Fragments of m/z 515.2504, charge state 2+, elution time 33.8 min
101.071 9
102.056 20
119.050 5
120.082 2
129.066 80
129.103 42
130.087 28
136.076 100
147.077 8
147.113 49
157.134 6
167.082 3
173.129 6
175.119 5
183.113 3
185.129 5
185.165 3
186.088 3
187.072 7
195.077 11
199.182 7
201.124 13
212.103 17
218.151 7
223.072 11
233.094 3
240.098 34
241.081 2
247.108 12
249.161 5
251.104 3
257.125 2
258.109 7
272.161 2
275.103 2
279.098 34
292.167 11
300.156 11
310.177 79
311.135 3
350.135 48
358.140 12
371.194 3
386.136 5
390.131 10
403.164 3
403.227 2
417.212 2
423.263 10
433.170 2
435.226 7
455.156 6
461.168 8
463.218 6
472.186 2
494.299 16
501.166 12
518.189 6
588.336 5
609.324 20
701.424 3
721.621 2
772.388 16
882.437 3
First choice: EQYDAIYK [99%]
Mods: none | Chemical formula: C47H68N10O16 | Precursor error: +4.6 ppm | Matched intensity: 66% | Bond coverage: 6 of 7 | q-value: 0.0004 | From protein: BMP family ABC transporter substrate-binding protein (FUT82_12460, A0AAE6M7N3) | Order not shown by the fragments: E1-Q2
Interpreted peaks:
136.076,immonium Y
310.177,y2+
147.113,y1+
350.135,int(YDA)
129.103,y1-H2O+
240.098,b2-H2O+
279.098,int(YD)
130.087,y1-NH3+
102.056,a1+
609.324,y5+
772.388,y6+
494.299,y4+
292.167,y2-H2O+
300.156,int(DAI)
423.263,y3+
101.071,immonium Q
258.109,b2+
187.072,int(DA)
157.134,int(AI-CO)
518.189,b4-H2O+
463.218,int(YDAI)
185.129,int(AI)
251.104,int(YD-CO)
882.437,y7-H2O+
403.164,b3-H2O+
241.081,b2-NH3+

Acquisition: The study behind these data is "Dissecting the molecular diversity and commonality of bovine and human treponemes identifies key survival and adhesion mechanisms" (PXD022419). The sample: material: cell pellet. The digest was prepared with trypsin. Acquired on Q Exactive.